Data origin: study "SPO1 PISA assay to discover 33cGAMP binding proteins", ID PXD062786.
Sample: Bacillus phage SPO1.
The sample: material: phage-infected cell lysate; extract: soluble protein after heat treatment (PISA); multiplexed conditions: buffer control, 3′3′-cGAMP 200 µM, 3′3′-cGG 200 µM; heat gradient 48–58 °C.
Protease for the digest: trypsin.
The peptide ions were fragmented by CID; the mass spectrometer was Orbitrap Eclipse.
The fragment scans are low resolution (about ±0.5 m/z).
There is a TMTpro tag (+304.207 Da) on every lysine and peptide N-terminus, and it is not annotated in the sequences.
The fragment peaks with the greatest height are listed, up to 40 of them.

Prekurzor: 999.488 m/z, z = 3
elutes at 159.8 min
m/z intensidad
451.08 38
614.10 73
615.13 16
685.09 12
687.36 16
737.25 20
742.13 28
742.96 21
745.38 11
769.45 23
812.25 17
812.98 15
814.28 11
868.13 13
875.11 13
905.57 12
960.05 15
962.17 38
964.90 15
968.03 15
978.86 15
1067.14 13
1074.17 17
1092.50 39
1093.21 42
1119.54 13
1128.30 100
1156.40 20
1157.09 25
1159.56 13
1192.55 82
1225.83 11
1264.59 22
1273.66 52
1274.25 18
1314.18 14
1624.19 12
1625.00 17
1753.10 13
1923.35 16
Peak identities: 451.08 -> y(1) +K, 614.10 -> y(2) +Y, 685.09 -> y(3) +A, 742.13 -> y(4) +G, 1074.17 -> y(7) +NFA, 687.36 -> y(10)^2 +EGI, 812.25 -> b(13)^2, 905.57 -> b(15)^2 +EG, 962.17 -> b(16)^2 +I, 1092.50 -> b(18)^2 +NF, 1156.40 -> b(20)^2 +AG, 1273.66 -> b(22)^2 +AY, 868.13 -> b(14)-18^2 or b(14)-17^2, 1128.30 -> y(19)^2 or b(19)^2, 615.13 -> y(2) 13C
Assignment: YTGDGGASQGDFYEGINFAGAYK (prob. 90%)
Mods: only the fixed ones
Matched intensity: 50%
Bond coverage: 8 of 22
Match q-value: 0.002
Precursor neutral mass: 2995.442 Da
Peptide ends: one end was not made by the enzyme
Residues whose order the peaks leave open: Y1-Y13, E14-G15, N17-F18